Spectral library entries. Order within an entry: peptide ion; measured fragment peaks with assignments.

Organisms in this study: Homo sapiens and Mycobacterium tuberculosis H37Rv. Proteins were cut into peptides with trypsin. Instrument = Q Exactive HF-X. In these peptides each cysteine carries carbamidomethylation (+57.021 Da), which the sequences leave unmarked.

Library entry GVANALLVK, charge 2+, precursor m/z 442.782
x 114.13 ab 16,
x 120.08 ab 82,
x 127.09 ab 9,
x 129.10 ab 97 ion a_2,
x 130.09 ab 14 ion y_1-17,
x 136.08 ab 14,
x 147.11 ab 22 ion y_1,
x 155.08 ab 16,
x 157.10 ab 28 ion b_2,
x 157.13 ab 7,
x 175.12 ab 30,
x 177.10 ab 13,
x 183.15 ab 44,
x 187.14 ab 7,
x 197.13 ab 8,
x 205.10 ab 10,
x 211.14 ab 28,
x 215.14 ab 8,
x 246.18 ab 11 ion y_2,
x 257.12 ab 13 ion internal ANA,
x 268.17 ab 10,
x 299.17 ab 7 ion internal NAL,
x 302.15 ab 9,
x 312.19 ab 10,
x 331.70 ab 27,
x 340.71 ab 34,
x 352.20 ab 7,
x 353.18 ab 7,
x 359.27 ab 7 ion y_3,
x 360.21 ab 10,
x 369.22 ab 67,
x 370.21 ab 9 ion internal ANAL,
x 426.24 ab 9,
x 470.27 ab 100,
x 483.29 ab 7,
x 583.36 ab 49,
x 680.41 ab 30,
x 728.47 ab 38 ion y_7,
x 737.43 ab 25,
x 743.44 ab 13
Conf.: 99%

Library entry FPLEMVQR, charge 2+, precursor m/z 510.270
x 100.76 ab 8,
x 101.07 ab 23 ion imm. Q,
x 102.06 ab 11 ion imm. E,
x 110.07 ab 11,
x 113.75 ab 8,
x 120.08 ab 100 ion imm. F,
x 129.10 ab 17,
x 133.06 ab 12,
x 136.08 ab 9,
x 139.50 ab 9,
x 143.12 ab 21,
x 159.09 ab 10,
x 171.11 ab 10,
x 175.12 ab 26 ion y_1,
x 177.10 ab 33,
x 183.15 ab 26 ion internal PL-28,
x 201.12 ab 9,
x 205.10 ab 10,
x 211.14 ab 13 ion internal PL,
x 217.13 ab 13 ion a_2,
x 245.13 ab 13 ion b_2,
x 272.18 ab 10,
x 274.19 ab 10,
x 340.08 ab 11,
x 340.18 ab 9 ion internal PLE,
x 353.22 ab 17,
x 358.09 ab 10,
x 387.27 ab 14,
x 402.25 ab 12 ion y_3,
x 436.74 ab 32 ion y_7^2+,
x 533.29 ab 15 ion y_4,
x 571.39 ab 9,
x 662.33 ab 66 ion y_5,
x 686.43 ab 15,
x 774.26 ab 12,
x 775.41 ab 54 ion y_6,
x 814.49 ab 12,
x 840.56 ab 8,
x 872.46 ab 19 ion y_7,
x 929.21 ab 9
Conf.: 99%